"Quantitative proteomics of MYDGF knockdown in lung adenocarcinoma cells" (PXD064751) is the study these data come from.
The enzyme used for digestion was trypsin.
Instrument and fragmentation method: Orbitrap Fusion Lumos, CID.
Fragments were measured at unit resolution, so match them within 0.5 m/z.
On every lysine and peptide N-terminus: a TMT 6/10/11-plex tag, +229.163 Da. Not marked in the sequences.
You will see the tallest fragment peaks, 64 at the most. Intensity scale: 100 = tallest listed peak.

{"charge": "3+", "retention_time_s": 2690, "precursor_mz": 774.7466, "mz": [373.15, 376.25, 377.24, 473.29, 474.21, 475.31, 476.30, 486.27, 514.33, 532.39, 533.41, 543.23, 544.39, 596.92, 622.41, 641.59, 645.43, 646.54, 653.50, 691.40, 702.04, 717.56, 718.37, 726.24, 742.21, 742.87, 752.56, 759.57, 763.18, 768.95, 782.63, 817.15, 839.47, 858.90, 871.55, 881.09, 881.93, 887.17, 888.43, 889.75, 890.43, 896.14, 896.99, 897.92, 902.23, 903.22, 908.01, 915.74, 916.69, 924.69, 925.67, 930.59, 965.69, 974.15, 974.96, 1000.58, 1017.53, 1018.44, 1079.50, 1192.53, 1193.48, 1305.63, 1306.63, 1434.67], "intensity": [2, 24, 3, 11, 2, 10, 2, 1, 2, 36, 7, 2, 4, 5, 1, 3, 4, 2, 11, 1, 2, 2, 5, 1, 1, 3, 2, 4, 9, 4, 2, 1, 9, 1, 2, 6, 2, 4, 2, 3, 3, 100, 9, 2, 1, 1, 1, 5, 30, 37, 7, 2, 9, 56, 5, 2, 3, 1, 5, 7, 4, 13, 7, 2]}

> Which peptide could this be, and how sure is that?
LEDDDFDLIEENLGVK
Posterior probability: 0.99
Lower-ranked matches: none in contention

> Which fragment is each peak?
376.25 [y1], 377.24 [y1 isotope], 475.31 [y2], 476.30 [y2 isotope], 514.33 [y3-H2O], 532.39 [y3], 533.41 [y3 isotope], 596.92 [b8++], 645.43 [y4], 646.54 [y4 isotope], 653.50 [b9++], 759.57 [y5], 839.47 [b12++], 888.43 [y6], 896.14 [b13++], 924.69 [b14++], 974.15 [b15++], 1017.53 [y7], 1018.44 [y7 isotope], 1079.50 [b7], 1192.53 [b8], 1193.48 [b8 isotope], 1305.63 [b9], 1306.63 [b9 isotope], 1434.67 [b10]

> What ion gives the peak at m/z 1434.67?
The identity of the m/z 1434.67 peak is b10: the first 10 residues (LEDDDFDLIE), charge 1+.